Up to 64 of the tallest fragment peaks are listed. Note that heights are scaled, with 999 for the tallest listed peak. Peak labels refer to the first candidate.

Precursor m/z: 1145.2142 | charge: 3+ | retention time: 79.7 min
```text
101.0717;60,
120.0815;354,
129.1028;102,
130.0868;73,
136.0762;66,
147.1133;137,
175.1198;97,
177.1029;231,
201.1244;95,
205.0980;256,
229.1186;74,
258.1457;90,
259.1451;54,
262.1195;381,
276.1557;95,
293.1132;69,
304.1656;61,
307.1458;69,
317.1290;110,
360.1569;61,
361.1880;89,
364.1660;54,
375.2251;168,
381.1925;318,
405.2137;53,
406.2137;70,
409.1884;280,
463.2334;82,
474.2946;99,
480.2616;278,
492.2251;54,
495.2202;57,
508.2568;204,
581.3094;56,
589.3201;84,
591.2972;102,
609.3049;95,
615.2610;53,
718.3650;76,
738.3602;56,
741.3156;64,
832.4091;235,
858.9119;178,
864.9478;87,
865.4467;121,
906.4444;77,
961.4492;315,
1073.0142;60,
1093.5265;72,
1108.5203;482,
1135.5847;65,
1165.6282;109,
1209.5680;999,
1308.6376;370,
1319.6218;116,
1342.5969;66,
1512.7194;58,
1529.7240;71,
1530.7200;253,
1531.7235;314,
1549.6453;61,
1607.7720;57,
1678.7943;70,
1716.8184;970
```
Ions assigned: 147.1133 y(1), 276.1557 y(2), 375.2251 y(3), 474.2946 y(4), 589.3201 y(5), 718.3650 y(6), 832.4091 y(7), 961.4492 y(8), 1108.5203 y(9), 1209.5680 y(10), 1308.6376 y(11), 1512.7194 y(13), 1716.8184 y(15), 858.9119 y(15)^2+, 129.1028 y(1)-H2O, 130.0868 y(1)-NH3, 258.1457 y(2)-H2O, 177.1029 internal-GF-CO, 201.1244 internal-VT, 205.0980 internal-GF, 229.1186 internal-VE, 262.1195 internal-GFG, 304.1656 internal-GFV, 405.2137 internal-GFVT, 409.1884 internal-GFGF, 120.0815 imm F
Assignment: DAMLMFDKTTNRHRGFGFVTFENEDVVEK
Chance of being right: 90%
PTMs: none | Molecular formula: C151H229N41O47S2 | Precursor error: -0.7 ppm | Intensity explained: 62% | Bond coverage: 13 of 28 | Source protein: RNA-binding protein Musashi homolog 2 (MSI2, Q96DH6) | Neutral mass: 3432.621 Da | Order not shown by the fragments: D1-R14, G15-F16, G17-F18

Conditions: The specimen is from Homo sapiens. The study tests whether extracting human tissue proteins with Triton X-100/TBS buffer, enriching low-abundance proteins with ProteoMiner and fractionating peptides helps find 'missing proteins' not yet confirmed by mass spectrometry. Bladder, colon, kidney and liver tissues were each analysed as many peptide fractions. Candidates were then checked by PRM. Which fragmentation method? HCD.